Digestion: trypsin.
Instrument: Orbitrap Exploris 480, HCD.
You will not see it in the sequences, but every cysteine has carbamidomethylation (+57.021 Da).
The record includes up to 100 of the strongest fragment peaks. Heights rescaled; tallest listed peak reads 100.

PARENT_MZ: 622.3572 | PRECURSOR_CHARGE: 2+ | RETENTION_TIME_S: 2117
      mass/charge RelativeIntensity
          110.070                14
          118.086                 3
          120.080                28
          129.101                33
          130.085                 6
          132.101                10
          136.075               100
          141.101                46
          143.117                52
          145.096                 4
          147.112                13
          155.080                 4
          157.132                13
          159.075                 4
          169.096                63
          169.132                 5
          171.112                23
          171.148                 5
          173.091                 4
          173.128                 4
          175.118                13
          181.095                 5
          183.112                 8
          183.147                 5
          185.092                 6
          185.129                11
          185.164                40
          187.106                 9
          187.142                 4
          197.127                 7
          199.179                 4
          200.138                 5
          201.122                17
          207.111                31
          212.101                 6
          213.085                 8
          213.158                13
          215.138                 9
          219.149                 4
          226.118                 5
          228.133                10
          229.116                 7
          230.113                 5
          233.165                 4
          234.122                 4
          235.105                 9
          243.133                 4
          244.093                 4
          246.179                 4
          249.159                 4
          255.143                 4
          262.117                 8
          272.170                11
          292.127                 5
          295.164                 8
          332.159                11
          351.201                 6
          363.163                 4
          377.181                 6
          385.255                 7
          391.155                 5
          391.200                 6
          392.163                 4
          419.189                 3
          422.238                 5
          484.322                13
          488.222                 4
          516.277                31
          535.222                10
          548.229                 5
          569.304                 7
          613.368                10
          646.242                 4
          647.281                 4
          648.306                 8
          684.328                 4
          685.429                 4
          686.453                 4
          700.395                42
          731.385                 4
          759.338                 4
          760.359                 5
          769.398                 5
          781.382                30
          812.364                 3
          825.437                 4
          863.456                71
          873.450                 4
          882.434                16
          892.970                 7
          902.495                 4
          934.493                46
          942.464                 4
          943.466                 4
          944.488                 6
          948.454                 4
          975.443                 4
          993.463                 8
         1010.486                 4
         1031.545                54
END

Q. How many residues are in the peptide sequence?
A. Peptide length = 11 residues.

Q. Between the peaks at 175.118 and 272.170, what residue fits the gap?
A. The spacing comes out at 97.052. That corresponds to proline (P), residue mass 97.053.

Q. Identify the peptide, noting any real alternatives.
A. LVPAYSEVLPR, firm

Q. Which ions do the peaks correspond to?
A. Y immonium at 136.075, y7+ at 863.456, y9+ at 1031.545, y8+ at 934.493, y6+ at 700.395, a2+ at 185.164, y9++ at 516.277, y1+ at 175.118, b2+ at 213.158, y4+ at 484.322, PAY internal at 332.159, y2+ at 272.170, y5+ at 613.368, y3+ at 385.255, PAYSE internal at 548.229, y2-NH3+ at 255.143, PAYS internal at 419.189

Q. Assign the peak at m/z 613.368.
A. m/z: 613.368 | Ion: y5+ | Description: the last 5 residues (EVLPR), charge 1+

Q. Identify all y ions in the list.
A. y1, y2, y3, y4, y5, y6, y7, y8 and y9.

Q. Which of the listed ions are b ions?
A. b2.

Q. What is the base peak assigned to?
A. At m/z 136.075 the ion is Y immonium, which denotes the immonium ion of tyrosine.